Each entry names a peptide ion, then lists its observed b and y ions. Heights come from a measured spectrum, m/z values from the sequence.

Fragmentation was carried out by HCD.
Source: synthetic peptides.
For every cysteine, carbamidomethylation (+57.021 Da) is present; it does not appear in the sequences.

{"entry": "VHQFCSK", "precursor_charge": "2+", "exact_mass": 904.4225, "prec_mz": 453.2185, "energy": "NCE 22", "moz": [147.113, 234.145, 237.135, 365.193, 394.175, 403.684, 512.262, 541.244, 669.302, 672.292, 806.361], "h": [9, 5, 57, 9, 5, 100, 1, 15, 65, 1, 4], "ion": ["y1", "y2", "b2", "b3", "y3", "y6²⁺", "b4", "y4", "y5", "b5", "y6"]}

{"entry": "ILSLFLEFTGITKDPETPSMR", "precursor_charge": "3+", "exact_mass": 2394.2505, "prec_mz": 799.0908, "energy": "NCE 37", "moz": [175.119, 227.175, 314.207, 490.244, 530.758, 591.292, 790.393, 817.387, 932.414, 1060.509, 1161.557, 1331.662, 1579.778], "h": [16, 27, 12, 12, 4, 15, 6, 100, 10, 7, 14, 12, 8], "ion": ["y1", "b2", "b3", "y4", "y9²⁺", "y5", "y14²⁺", "y7", "y8", "y9", "y10", "y12", "y14"]}

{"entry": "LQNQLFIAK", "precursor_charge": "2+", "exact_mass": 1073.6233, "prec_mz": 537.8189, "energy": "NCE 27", "moz": [147.113, 218.150, 242.150, 331.234, 356.193, 360.226, 417.248, 478.302, 481.277, 484.251, 591.386, 597.336, 719.445, 744.404, 833.488, 857.488, 928.525, 961.547], "h": [11, 34, 54, 16, 11, 1, 1, 19, 16, 5, 13, 3, 9, 5, 100, 3, 2, 7], "ion": ["y1", "y2", "b2", "y3", "b3", "y6²⁺", "y7²⁺", "y4", "y8²⁺", "b4", "y5", "b5", "y6", "b6", "y7", "b7", "b8", "y8"]}

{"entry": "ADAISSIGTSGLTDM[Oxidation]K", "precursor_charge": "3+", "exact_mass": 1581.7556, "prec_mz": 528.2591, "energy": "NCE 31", "moz": [147.113, 187.071, 258.108, 294.148, 371.193, 409.175, 458.225, 510.223, 519.760, 545.257, 658.341, 663.334, 680.328, 715.362, 767.360, 868.408, 925.430, 1038.514, 1212.578], "h": [12, 89, 100, 64, 18, 4, 6, 21, 5, 15, 4, 20, 30, 10, 25, 10, 36, 5, 4], "ion": ["y1", "b2", "b3", "y2", "b4", "y3", "b5", "y4", "y10²⁺", "b6", "b7", "y13²⁺", "y6", "b8", "y7", "y8", "y9", "y10", "y12"]}

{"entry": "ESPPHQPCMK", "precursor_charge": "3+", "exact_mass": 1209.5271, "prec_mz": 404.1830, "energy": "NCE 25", "moz": [147.113, 217.082, 268.122, 278.153, 332.151, 338.656, 387.182, 400.681, 438.184, 449.207, 497.733, 535.237, 541.250, 663.295, 800.354, 897.407], "h": [8, 7, 9, 3, 74, 1, 4, 27, 3, 75, 100, 20, 4, 6, 3, 3], "ion": ["y1", "b2", "y4²⁺", "y2", "y5²⁺", "b6²⁺", "b7²⁺", "y6²⁺", "y3", "y7²⁺", "y8²⁺", "y4", "y9²⁺", "y5", "y6", "y7"]}

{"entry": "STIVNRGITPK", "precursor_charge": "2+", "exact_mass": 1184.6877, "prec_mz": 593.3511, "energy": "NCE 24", "moz": [147.113, 189.087, 244.166, 302.171, 345.213, 393.235, 401.239, 442.769, 471.772, 499.311, 515.319, 520.298, 549.835, 671.383, 728.405, 785.463, 841.489, 884.531, 942.537, 997.615], "h": [6, 8, 100, 7, 24, 1, 2, 7, 3, 21, 3, 3, 7, 4, 2, 12, 27, 16, 93, 7], "ion": ["y1", "b2", "y2", "b3", "y3", "y7²⁺", "b4", "y8²⁺", "b9²⁺", "y9²⁺", "y5", "b10²⁺", "y10²⁺", "b6", "b7", "y7", "b8", "y8", "b9", "y9"]}

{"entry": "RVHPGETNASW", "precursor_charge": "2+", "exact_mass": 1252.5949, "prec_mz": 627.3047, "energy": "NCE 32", "moz": [205.097, 256.177, 274.159, 292.129, 338.680, 363.166, 389.204, 393.236, 446.225, 477.209, 481.744, 490.288, 525.260, 547.310, 676.353, 777.400, 861.374, 891.443, 962.480, 998.433, 1049.512], "h": [38, 7, 2, 39, 11, 1, 15, 100, 78, 1, 59, 3, 20, 7, 19, 8, 21, 21, 27, 2, 16], "ion": ["y1", "b2", "b5²⁺", "y2", "b6²⁺", "y3", "b7²⁺", "b3", "b8²⁺", "y4", "b9²⁺", "b4", "b10²⁺", "b5", "b6", "b7", "y8", "b8", "b9", "y9", "b10"]}

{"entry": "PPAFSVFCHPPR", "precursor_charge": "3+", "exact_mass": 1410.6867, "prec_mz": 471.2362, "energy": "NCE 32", "moz": [175.119, 185.116, 195.113, 253.645, 266.150, 272.172, 333.661, 369.224, 407.195, 413.218, 456.729, 500.245, 500.250, 506.283, 522.242, 573.779, 599.319, 609.298, 657.824, 666.314, 746.387, 813.382, 906.418, 912.451, 999.483, 1043.477, 1146.551, 1217.588], "h": [17, 7, 4, 10, 5, 9, 5, 100, 6, 5, 5, 19, 19, 23, 3, 29, 12, 25, 42, 15, 8, 16, 6, 5, 10, 1, 5, 3], "ion": ["y1", "y3²⁺", "b2", "y4²⁺", "b3", "y2", "y5²⁺", "y3", "y6²⁺", "b4", "y7²⁺", "y8²⁺", "b5", "y4", "b9²⁺", "y9²⁺", "b6", "y10²⁺", "y11²⁺", "y5", "b7", "y6", "b8", "y7", "y8", "b9", "y9", "y10"]}

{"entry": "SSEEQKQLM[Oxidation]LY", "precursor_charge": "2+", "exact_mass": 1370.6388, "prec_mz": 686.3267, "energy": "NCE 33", "moz": [175.071, 182.081, 295.165, 304.114, 409.188, 433.157, 442.201, 465.730, 539.248, 555.285, 561.215, 689.310, 811.438, 817.369, 930.453, 939.497, 1068.539, 1077.488], "h": [48, 66, 100, 29, 19, 32, 21, 19, 14, 8, 27, 28, 26, 77, 68, 15, 12, 43], "ion": ["b2", "y1", "y2", "b3", "b7²⁺", "b4", "y3", "b8²⁺", "b9²⁺", "y4", "b5", "b6", "y6", "b7", "b8", "y7", "y8", "b9"]}

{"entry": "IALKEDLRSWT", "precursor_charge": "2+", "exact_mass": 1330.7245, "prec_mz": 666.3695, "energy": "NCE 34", "moz": [120.066, 185.128, 298.213, 306.145, 393.177, 426.307, 470.285, 513.801, 517.767, 549.278, 555.350, 574.309, 606.840, 609.828, 662.362, 670.377, 777.389, 783.461, 906.432, 939.562, 1026.594, 1034.526, 1147.611, 1218.648], "h": [6, 93, 8, 3, 1, 2, 4, 2, 67, 11, 6, 32, 5, 29, 90, 9, 42, 1, 100, 1, 1, 57, 25, 10], "ion": ["y1", "b2", "b3", "y2", "y3", "b4", "b8²⁺", "b9²⁺", "y8²⁺", "y4", "b5", "y9²⁺", "b10²⁺", "y10²⁺", "y5", "b6", "y6", "b7", "y7", "b8", "b9", "y8", "y9", "y10"]}